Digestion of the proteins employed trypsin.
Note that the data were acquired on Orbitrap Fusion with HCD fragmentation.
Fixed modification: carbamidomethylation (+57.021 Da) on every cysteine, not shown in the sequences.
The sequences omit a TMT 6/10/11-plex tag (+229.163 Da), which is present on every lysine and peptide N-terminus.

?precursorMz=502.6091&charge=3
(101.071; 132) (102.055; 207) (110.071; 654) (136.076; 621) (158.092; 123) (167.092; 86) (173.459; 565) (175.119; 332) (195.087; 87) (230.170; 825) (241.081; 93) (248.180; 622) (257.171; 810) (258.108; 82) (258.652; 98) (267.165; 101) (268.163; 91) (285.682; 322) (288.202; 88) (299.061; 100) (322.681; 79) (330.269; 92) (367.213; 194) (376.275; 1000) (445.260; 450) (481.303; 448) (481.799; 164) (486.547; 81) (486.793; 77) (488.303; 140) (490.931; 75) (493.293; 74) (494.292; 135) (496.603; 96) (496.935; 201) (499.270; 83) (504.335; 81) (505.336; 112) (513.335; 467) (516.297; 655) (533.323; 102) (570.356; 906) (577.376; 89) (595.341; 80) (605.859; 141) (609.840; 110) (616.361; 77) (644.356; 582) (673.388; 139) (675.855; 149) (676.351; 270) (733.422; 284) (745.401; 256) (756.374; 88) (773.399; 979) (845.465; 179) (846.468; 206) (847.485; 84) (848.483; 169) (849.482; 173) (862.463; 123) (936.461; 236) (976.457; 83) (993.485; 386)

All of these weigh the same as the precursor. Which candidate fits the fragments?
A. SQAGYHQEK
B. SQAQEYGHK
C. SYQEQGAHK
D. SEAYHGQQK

B; SQAQEYGHK. Per candidate, the matched b and y ions number 3 for A, 14 for B, 4 for C and 2 for D.

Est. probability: 99%
Annotated peaks:
| m/z | ion |
|---|---|
| 376.275 | y1+ |
| 513.335 | y2+ |
| 257.171 | y2++ |
| 570.356 | y3+ |
| 285.682 | y3++ |
| 733.422 | y4+ |
| 367.213 | y4++ |
| 862.463 | y5+ |
| 445.260 | b2+ |
| 516.297 | b3+ |
| 644.356 | b4+ |
| 773.399 | b5+ |
| 936.461 | b6+ |
| 993.485 | b7+ |
| 499.270 | b3-NH3+ |
| 756.374 | b5-NH3+ |
| 976.457 | b7-NH3+ |
| 488.303 | a3+ |
| 616.361 | a4+ |
| 745.401 | a5+ |
| 496.603 | precursor-H2O+++ |
| 496.935 | precursor-NH3+++ |
| 167.092 | int. GH-CO |
| 195.087 | int. GH |
| 258.108 | int. QE |
| 101.071 | Imm-Q |
| 102.055 | Imm-E |
| 110.071 | Imm-H |
| 136.076 | Imm-Y |
| 230.170 | cleaved tag |